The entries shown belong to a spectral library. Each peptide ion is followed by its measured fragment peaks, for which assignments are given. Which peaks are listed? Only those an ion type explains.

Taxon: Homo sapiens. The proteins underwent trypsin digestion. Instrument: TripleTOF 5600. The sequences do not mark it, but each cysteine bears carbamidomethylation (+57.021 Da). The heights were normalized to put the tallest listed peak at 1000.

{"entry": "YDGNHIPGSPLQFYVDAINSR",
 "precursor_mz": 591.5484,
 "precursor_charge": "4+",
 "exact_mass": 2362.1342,
 "MZ": [774.424, 560.328, 120.080, 136.076, 489.292, 700.311, 941.437, 86.096, 376.200, 675.333, 937.483, 1084.549, 923.412, 359.165, 924.398, 339.206, 587.210, 262.154, 471.218, 245.138, 175.119, 757.403],
 "I": [1000, 839, 758, 738, 549, 508, 405, 349, 327, 288, 246, 235, 224, 220, 202, 164, 161, 141, 141, 137, 132, 121],
 "ion": ["y7", "y5", "immonium F", "immonium Y", "y4", "b6", "b9", "immonium L/I", "y3", "y6", "y8", "y9", "b9-H2O", "y3-NH3", "b9-NH3", "internal PLQ", "b5", "y2", "b9^2+", "y4^2+", "y1", "y7-NH3"]}
Confidence: firm, 99%